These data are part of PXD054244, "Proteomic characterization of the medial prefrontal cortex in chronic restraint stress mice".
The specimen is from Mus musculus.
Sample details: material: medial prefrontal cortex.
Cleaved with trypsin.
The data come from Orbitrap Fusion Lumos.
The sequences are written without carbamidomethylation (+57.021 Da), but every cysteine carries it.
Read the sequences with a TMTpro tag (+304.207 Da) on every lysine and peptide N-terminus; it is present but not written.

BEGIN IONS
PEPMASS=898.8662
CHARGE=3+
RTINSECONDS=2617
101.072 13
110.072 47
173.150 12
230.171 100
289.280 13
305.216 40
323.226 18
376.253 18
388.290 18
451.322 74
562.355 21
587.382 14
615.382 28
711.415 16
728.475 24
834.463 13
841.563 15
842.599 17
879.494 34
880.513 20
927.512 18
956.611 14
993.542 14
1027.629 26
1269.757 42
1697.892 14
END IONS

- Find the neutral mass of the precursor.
  The m/z less the proton mass (1.00728), all multiplied by 3, is 2693.577 Da.

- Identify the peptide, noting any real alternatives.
  GGPVILADEIKNPAMEK
Estimated confidence: 0.99

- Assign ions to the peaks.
  305.216	cleaved tag
451.322	y1
562.355	y2-H2O
615.382	b4
711.415	y3
728.475	b5
841.563	b6
879.494	y5
927.512	y11 2+
993.542	y6
1027.629	b8
1269.757	b10

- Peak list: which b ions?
  b4, b5, b6, b8 and b10.

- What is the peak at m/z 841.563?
  You are looking at b6 at m/z 841.563, which corresponds to the first 6 residues (GGPVIL), charge 1+.